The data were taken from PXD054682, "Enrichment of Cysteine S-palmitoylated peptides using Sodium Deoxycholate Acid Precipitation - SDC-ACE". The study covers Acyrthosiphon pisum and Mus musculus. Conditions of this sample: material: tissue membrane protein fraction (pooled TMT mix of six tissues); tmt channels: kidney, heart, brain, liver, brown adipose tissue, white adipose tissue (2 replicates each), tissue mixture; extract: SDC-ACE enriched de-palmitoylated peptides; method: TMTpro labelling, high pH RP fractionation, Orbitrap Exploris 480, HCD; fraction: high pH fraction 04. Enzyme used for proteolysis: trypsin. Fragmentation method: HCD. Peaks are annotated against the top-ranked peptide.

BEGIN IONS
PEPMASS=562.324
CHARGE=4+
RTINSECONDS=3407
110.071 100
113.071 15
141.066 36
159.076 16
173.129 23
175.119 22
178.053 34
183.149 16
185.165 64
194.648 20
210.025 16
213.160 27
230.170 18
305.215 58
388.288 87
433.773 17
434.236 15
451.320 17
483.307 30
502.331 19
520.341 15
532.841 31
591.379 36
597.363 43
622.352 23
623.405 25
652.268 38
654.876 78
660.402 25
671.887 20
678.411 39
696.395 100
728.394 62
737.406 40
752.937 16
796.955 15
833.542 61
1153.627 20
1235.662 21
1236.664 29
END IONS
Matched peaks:
ion	m/z
y1	175.119
y4	434.236
y5++	433.773
y6++	483.307
y7++	532.841
y8++	597.363
y9++	654.876
y10++	728.394
b2	159.076
b3	591.379
b4	678.411
y10-CH4SO++	696.395
b2-H2O	141.066
b4-H2O	660.402
tag ion	305.215
Top hit: GTK[TMTpro]SLM[Oxidation]DEVVK[TMTpro]ATSR [secure]
Mods: a TMTpro tag on K3, oxidation on M6 and a TMTpro tag on K11 | Monoisotopic mass: 2245.2597 Da | Bonds covered: 11 of 14 | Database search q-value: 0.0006 | Protein: Phosphoglycerate kinase 1 (Pgk1, P09411) | Taxon: Mus musculus | Observed mass: 2245.267 Da